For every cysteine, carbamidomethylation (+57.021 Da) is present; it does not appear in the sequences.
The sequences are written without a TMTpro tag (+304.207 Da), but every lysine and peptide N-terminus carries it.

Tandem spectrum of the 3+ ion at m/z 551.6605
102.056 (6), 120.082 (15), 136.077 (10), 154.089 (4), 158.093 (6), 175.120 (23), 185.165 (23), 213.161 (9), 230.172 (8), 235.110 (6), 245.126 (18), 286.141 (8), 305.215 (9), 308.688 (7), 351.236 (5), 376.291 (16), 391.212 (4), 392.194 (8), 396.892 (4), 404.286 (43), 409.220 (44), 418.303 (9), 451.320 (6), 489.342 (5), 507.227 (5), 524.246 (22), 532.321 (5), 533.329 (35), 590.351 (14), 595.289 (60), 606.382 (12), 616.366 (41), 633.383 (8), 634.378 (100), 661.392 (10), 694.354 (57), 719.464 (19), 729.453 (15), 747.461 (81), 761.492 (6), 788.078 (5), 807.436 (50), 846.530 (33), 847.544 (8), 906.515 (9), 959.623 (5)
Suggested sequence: VETLVLVADFSR
Confidence: confident, 99%
PTMs: only the fixed ones | Elemental formula: C69[13C]7H126N16[15N]2O22 | Theoretical neutral mass: 1651.9470 Da | Error: +7.7 ppm | Backbone bonds with an ion: 10 of 11 | Source protein: Inactive hydroxysteroid dehydrogenase-like protein 1 (Hsdl1, Q8BTX9) | Position in protein: 117-128 | Measured neutral mass: 1651.960 Da | Stretches of unproven order: F10-S11
Fragment assignments: E immonium at 102.056, F immonium at 120.082, y1-NH3 at 158.093, y1 at 175.120, int LV-CO at 185.165, int LV at 213.161, int FS at 235.110, y2-NH3 at 245.126, int VAD at 286.141, tag ion at 305.215, a1 at 376.291, y3-H2O at 391.212, y3-NH3 at 392.194, b1 at 404.286, y3 at 409.220, y4-NH3 at 507.227, y4 at 524.246, b2 at 533.329, y5 at 595.289, a3 at 606.382, b3-H2O at 616.366, b3 at 634.378, y6 at 694.354, a4 at 719.464, b4-H2O at 729.453, b4 at 747.461, y7 at 807.436, b5 at 846.530, y8 at 906.515, b6 at 959.623

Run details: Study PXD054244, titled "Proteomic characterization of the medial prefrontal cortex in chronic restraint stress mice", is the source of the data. The sample was obtained from Mus musculus. The sample: material: medial prefrontal cortex. Proteolysis: trypsin. Tandem mass spectra were obtained on Orbitrap Fusion Lumos.